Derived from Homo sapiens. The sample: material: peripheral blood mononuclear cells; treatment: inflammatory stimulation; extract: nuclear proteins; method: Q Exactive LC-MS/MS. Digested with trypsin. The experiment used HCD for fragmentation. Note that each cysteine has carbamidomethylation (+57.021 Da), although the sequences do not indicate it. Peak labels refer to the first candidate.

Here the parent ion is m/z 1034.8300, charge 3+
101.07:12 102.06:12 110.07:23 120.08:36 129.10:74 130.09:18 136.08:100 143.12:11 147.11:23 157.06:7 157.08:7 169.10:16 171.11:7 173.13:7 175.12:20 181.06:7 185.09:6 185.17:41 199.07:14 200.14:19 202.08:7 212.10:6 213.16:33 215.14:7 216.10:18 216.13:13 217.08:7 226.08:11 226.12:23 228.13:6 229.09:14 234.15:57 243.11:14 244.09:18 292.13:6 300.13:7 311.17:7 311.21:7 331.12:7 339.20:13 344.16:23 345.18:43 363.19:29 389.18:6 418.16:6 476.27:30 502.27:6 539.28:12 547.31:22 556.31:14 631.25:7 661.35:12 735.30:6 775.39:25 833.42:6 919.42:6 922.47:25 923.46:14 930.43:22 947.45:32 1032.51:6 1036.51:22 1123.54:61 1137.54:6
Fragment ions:
  136.08 immonium Y
  129.10 y1-H2O
  1123.54 y10
  234.15 y2
  345.18 y3-H2O
  185.17 a2
  120.08 immonium F
  213.16 b2
  947.45 b8
  476.27 y4
  363.19 y3
  922.47 y8
  775.39 y7
  226.12 PAG internal
  147.11 y1
  344.16 TNQ internal
  547.31 y5
  1036.51 y9
  930.43 b8-NH3
  200.14 NI-CO internal
  130.09 y1-NH3
  216.10 TN internal
  244.09 EN internal
  169.10 PA internal
  199.07 SE-H2O internal
  243.11 NQ internal
  556.31 b5
  229.09 NN internal
  216.13 y2-H2O
  339.20 PAGL internal
  539.28 b5-NH3
  661.35 y6
  102.06 immonium E
  101.07 immonium Q
  226.08 EN-H2O internal
  143.12 GL-CO internal
  217.08 SE internal
  215.14 IT internal
  331.12 SEN internal
  202.08 SN internal
  300.13 NNA internal
  171.11 GL internal
  228.13 NI internal
  418.16 SSEN internal
  502.27 PAGLY internal
  212.10 NP internal
  833.42 b7
  292.13 QY internal
Possible identities:
1. VITNQYNNPAGLYSSENISNFNNALESK selected as M+1	low, 55%
2. VITNQYNNPAGLYSSEN[+0.9840]ISNFNNALESK	very low, 35%
Source protein: PDZ and LIM domain protein 1 (PDLIM1, O00151); Protein positions: 139-166; Precursor neutral mass: 3101.468 Da (M+1 peak)